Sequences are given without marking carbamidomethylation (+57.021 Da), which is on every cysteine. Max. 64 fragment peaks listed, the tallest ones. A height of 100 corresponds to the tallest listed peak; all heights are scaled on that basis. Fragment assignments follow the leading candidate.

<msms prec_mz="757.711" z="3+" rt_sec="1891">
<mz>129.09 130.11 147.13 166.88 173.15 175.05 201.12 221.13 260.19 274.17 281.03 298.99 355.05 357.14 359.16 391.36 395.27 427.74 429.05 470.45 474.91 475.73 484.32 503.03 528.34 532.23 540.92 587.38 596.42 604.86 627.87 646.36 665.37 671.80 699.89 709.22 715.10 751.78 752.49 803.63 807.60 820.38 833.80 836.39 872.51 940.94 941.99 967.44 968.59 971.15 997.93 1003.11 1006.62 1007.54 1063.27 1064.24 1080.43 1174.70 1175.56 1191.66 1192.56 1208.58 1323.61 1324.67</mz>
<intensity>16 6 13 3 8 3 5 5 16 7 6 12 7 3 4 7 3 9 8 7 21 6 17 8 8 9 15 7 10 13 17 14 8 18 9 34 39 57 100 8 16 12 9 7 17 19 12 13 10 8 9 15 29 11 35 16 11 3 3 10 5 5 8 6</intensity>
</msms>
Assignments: 147.13 y1 +K, 260.19 y2 +L, 391.36 y3 +M, 528.34 y4 +H, 820.38 y6 +YE, 474.91 y7++ +K, 1191.66 y9 +QD, 596.42 y9++, 803.63 y13++, 1003.11 y16++ +QRD, 715.10 y17+++ +H, 395.27 b3 +EHQ, 427.74 b7++, 967.44 b8 +L, 484.32 b8++, 1080.43 b9 +L, 540.92 b9++, 1208.58 b10 +Q, 604.86 b10++, 1323.61 b11 +D, 872.51 b14++ +KYE, 940.94 b15++ +H, 627.87 b15+++, 1006.62 b16++ +M, 1063.27 b17++ +L, 129.09 y1-H2O, 587.38 y9-H2O++, 836.39 b7-H2O, 709.22 y11++ or b17+++, 997.93 b16-NH3++ or b16-H2O++, 751.78 precursor-H2O+++, 968.59 b8 isotope, 1192.56 y9 isotope, 1324.67 b11 isotope
Hits:
* EHQRDSTLLQDKYEHMLK - 0.99
Elemental formula: C97H155N29O32S
Calculated mass: 2270.1114 Da
Matched intensity: 61%
Cleavages seen: 14 of 17
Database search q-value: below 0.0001
Neutral mass: 2270.111 Da
Order taken from the database: R4-D5, S6-T7, Y13-E14

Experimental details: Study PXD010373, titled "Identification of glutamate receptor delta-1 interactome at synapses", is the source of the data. The sample was sourced from Mus musculus. Sample conditions: strain: Swiss; material: brain synaptic membrane fraction; time: postnatal day 15; extract: immunoprecipitation, on-bead tryptic digest. The digestion used trypsin. Setup: Orbitrap Fusion Lumos, HCD. Fragment m/z values are accurate only to about 0.5.